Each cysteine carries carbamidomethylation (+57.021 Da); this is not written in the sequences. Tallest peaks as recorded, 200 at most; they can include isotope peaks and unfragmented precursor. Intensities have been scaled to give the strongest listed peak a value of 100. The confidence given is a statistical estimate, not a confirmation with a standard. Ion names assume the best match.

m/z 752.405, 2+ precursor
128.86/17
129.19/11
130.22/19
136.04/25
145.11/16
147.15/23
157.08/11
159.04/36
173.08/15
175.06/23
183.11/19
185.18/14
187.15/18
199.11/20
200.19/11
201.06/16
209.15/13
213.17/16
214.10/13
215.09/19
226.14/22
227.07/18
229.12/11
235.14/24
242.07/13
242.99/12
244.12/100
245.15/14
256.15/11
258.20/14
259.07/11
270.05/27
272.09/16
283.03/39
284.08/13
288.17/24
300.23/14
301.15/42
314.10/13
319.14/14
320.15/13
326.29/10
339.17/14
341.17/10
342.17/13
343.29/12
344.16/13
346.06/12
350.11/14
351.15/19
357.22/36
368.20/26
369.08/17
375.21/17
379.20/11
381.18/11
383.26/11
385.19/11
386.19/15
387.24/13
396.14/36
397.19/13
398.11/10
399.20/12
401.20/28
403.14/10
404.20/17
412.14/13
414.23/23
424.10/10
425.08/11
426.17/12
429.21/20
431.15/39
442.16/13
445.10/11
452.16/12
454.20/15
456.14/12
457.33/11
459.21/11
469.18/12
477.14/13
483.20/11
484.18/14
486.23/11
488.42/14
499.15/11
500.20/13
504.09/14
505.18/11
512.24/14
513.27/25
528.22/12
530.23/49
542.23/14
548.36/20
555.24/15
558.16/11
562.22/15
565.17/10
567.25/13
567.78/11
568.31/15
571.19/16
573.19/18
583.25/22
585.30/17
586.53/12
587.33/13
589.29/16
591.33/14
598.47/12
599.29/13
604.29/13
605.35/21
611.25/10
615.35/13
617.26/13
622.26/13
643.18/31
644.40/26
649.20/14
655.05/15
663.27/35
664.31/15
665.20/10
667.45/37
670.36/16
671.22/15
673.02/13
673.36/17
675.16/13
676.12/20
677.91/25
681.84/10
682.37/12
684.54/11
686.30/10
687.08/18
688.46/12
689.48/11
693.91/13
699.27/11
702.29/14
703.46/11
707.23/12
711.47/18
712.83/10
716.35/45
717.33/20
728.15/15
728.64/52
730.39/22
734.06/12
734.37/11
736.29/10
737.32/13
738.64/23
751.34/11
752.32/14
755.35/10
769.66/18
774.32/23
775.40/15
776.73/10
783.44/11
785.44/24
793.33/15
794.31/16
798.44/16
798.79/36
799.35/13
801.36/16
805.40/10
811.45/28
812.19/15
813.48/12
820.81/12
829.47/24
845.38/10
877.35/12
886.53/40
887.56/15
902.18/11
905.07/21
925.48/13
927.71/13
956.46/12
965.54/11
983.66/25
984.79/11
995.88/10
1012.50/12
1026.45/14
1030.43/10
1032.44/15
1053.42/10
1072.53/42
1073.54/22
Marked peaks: y2 244.12; b4-H2O 301.15; y9 1072.53; y8 886.53; y3 357.22; imm W 159.04; y7 785.44; y1 147.15; y9 M+1 1073.54; b2 145.11; y6 670.36; y8 M+1 887.56; b4 319.14; y4 456.14
Call: SGSSLWTDTLVIPK
Assignment confidence: 99%
Modifications: none; Calculated mass: 1502.7981 Da; Backbone bonds with an ion: 10 of 13; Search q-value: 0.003; Protein: Extracellular solute-binding protein, family 1 (Tery_2804, Q110U4); Position in protein: 256-269; Species: Trichodesmium erythraeum; Observed mass: 1502.795 Da; Residues the ladder does not order: S1-G2, T9-L10

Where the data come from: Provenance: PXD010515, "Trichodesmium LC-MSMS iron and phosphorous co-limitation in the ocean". Material from Trichodesmium erythraeum IMS101 was analysed. Proteins were proteolysed with trypsin. The instrument in this experiment was Orbitrap Fusion. The fragment scans are low resolution (about ±0.5 m/z).